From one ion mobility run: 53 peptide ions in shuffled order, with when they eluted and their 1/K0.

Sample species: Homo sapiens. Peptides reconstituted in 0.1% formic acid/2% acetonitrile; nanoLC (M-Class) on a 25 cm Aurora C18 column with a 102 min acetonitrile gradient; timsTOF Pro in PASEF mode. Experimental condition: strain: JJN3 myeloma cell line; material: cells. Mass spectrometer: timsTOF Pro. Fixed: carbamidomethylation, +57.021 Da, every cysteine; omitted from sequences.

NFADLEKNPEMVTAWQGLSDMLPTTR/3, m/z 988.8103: 109.2 min, 1/K0 1.003
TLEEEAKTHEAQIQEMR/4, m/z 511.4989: 60.3 min, 1/K0 0.823
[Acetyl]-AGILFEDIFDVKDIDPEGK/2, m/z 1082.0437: 118.2 min, 1/K0 1.309
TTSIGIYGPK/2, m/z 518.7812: 51.6 min, 1/K0 0.827
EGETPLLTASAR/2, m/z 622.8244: 53.7 min, 1/K0 0.904
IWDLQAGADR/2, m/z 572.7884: 63.9 min, 1/K0 0.855
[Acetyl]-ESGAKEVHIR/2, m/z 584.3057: 54.2 min, 1/K0 0.950
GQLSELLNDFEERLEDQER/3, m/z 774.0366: 108.7 min, 1/K0 0.953
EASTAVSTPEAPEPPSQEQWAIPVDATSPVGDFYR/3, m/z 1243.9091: 102.7 min, 1/K0 1.124
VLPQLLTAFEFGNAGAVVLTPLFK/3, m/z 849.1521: 118.8 min, 1/K0 1.129
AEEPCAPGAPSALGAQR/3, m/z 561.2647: 66.7 min, 1/K0 0.788
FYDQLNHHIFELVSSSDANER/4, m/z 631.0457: 88.6 min, 1/K0 0.909
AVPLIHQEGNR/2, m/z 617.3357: 38.3 min, 1/K0 0.902
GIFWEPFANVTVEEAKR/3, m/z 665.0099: 97.4 min, 1/K0 0.922
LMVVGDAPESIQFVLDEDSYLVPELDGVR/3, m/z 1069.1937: 117.8 min, 1/K0 1.104
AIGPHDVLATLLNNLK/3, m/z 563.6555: 108.1 min, 1/K0 0.832
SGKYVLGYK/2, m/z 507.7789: 38.0 min, 1/K0 0.841
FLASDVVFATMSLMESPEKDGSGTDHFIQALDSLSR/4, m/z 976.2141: 117.0 min, 1/K0 1.078
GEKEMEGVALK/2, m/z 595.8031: 39.6 min, 1/K0 0.896
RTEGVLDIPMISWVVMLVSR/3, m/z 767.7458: 118.9 min, 1/K0 0.912
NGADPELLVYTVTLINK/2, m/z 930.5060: 107.2 min, 1/K0 1.143
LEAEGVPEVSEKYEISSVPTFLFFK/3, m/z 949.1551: 107.6 min, 1/K0 1.043
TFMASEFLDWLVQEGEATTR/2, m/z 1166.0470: 118.7 min, 1/K0 1.244
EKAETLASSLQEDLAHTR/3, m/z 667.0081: 72.4 min, 1/K0 0.905
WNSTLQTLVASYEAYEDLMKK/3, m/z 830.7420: 109.9 min, 1/K0 1.014
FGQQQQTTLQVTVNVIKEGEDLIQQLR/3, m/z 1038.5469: 115.9 min, 1/K0 1.196
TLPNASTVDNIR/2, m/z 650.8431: 58.1 min, 1/K0 0.930
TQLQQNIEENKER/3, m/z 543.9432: 36.0 min, 1/K0 0.826
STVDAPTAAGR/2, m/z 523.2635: 33.5 min, 1/K0 0.814
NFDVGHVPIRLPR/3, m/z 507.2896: 73.7 min, 1/K0 0.812
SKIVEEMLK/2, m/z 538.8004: 48.8 min, 1/K0 0.869
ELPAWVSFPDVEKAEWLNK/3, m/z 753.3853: 104.3 min, 1/K0 0.896
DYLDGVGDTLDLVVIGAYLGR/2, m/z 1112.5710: 118.7 min, 1/K0 1.264
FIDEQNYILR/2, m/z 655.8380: 75.9 min, 1/K0 0.944
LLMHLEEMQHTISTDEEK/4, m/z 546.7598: 73.5 min, 1/K0 0.859
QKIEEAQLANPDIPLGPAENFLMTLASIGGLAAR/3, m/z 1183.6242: 118.9 min, 1/K0 1.156
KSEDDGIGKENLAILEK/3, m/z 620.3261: 60.9 min, 1/K0 0.843
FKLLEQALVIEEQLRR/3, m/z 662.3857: 99.2 min, 1/K0 0.908
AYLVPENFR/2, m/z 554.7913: 69.7 min, 1/K0 0.867
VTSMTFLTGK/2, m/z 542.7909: 66.9 min, 1/K0 0.857
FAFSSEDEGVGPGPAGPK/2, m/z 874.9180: 69.2 min, 1/K0 1.061
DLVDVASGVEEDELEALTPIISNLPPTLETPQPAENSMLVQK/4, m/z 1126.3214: 118.8 min, 1/K0 1.177
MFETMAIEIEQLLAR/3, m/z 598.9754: 116.3 min, 1/K0 0.881
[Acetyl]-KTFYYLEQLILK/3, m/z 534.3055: 78.4 min, 1/K0 0.794
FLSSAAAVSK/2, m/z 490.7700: 43.5 min, 1/K0 0.818
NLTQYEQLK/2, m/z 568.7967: 53.8 min, 1/K0 0.873
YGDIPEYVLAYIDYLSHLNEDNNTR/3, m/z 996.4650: 117.4 min, 1/K0 1.007
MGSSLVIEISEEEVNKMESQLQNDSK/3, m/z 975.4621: 107.7 min, 1/K0 1.011
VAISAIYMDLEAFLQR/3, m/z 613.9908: 116.7 min, 1/K0 0.866
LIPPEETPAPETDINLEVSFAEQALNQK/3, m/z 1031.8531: 110.4 min, 1/K0 1.165
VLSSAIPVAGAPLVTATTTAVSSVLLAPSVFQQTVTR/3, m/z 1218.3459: 118.9 min, 1/K0 1.223
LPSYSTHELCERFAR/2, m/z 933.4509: 113.3 min, 1/K0 1.131
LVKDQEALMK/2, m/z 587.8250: 38.8 min, 1/K0 0.908